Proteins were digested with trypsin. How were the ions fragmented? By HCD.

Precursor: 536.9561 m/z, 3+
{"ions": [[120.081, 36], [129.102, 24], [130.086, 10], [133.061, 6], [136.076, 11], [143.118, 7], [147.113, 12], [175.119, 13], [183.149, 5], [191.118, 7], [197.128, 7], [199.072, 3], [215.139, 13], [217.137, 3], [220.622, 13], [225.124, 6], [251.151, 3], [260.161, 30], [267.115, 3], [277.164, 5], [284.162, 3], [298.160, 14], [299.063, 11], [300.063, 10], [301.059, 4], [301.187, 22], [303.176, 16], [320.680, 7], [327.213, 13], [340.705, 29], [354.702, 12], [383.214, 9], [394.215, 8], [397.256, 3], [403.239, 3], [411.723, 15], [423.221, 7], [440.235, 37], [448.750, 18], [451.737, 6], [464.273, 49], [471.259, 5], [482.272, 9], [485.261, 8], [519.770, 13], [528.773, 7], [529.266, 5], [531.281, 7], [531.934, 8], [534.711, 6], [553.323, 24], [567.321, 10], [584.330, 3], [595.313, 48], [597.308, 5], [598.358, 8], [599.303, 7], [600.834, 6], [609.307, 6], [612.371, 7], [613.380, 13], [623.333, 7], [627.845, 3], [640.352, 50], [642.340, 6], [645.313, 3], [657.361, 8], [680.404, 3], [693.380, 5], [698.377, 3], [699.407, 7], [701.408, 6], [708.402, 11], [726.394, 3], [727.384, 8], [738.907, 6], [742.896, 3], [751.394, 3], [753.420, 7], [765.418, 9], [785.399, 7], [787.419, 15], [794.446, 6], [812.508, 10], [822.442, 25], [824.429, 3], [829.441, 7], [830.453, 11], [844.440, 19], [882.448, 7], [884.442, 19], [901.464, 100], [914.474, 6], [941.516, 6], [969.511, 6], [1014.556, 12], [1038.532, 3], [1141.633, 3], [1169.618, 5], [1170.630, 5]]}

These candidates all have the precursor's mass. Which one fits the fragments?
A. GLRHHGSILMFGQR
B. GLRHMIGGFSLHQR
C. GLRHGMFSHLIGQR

Choice B, GLRHMIGGFSLHQR.

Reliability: secure, 99%
Annotated peaks: imm(F) at 120.08; a(2) at 143.12; y(1) at 175.12; y(3)(2+) at 220.62; internal LH at 251.15; y(4)(2+) at 277.16; b(5)(2+) at 298.16; y(2) at 303.18; y(5)(2+) at 320.68; b(3) at 327.21; b(6)(2+) at 354.70; b(7)(2+) at 383.21; y(6)(2+) at 394.22; b(8)(2+) at 411.72; y(3) at 440.24; b(4) at 464.27; b(9)(2+) at 485.26; b(10)-H2O(2+) at 519.77; b(10)(2+) at 528.77; p-NH3(3+) at 531.28; y(4) at 553.32; a(5) at 567.32; b(5) at 595.31; y(5)-NH3 at 623.33; y(5) at 640.35; a(6) at 680.40; b(6) at 708.40; b(7) at 765.42; y(6) at 787.42; a(8) at 794.45; b(8) at 822.44; y(7) at 844.44; y(8)-NH3 at 884.44; y(8) at 901.46; a(9) at 941.52; b(9) at 969.51; y(9) at 1014.56; b(10)-H2O at 1038.53; a(11) at 1141.63; b(11) at 1169.62; b(11) isotope at 1170.63